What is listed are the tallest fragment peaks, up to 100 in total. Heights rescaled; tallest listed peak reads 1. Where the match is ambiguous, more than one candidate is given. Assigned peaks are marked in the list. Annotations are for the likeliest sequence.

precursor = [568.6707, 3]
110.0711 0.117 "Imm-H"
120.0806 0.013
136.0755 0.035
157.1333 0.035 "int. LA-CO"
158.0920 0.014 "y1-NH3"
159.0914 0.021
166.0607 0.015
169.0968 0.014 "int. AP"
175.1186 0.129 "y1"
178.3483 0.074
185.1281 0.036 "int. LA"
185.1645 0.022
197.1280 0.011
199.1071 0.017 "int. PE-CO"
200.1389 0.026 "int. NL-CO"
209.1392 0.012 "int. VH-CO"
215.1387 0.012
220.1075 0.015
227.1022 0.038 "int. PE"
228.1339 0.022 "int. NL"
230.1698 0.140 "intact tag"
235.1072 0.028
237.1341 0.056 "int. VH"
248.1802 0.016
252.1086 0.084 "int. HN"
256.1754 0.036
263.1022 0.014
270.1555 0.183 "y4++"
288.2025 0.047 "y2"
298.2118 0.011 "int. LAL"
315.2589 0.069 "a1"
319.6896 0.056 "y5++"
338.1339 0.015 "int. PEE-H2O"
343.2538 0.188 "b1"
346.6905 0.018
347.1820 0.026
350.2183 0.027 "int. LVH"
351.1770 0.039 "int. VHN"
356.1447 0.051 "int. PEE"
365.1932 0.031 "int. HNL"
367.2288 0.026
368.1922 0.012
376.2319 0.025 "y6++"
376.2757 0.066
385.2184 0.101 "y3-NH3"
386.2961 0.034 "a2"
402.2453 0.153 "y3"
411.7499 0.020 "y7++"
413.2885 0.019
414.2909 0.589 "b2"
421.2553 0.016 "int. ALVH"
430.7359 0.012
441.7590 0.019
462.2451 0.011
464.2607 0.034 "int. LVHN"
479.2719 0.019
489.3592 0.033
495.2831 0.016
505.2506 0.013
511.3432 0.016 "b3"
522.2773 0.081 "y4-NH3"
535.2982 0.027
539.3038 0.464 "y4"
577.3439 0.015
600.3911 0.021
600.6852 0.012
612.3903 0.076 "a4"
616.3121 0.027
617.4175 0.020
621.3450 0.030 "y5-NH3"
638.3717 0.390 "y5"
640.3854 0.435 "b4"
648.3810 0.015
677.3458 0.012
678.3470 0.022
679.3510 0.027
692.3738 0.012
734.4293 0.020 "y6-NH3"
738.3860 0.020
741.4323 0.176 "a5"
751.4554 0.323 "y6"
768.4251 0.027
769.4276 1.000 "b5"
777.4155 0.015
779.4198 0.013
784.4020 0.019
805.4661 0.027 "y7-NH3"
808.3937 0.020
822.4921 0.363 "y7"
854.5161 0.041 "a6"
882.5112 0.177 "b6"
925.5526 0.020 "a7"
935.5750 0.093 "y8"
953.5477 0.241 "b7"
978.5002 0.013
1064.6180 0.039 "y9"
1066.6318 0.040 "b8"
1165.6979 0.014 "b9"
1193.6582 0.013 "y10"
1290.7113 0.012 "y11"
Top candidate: (tmt)-IAPEELALVHNLR (near certain)
PTMs: a TMT 6/10/11-plex tag on the N-terminus
Molecular formula: C74[13C]4H131N20[15N]O21
Explained intensity: 87%
Species: Homo sapiens
Neutral mass: 1702.990 Da
Cleavage: one end was not made by the enzyme
Order taken from the database: none

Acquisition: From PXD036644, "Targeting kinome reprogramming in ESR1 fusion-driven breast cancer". The study's record names Homo sapiens and Mus musculus. Experimental condition: material: patient-derived xenograft tumor; clinical group: ER-positive breast cancer; fraction: 04. Proteins were proteolysed with trypsin. Setup: LTQ Orbitrap, HCD.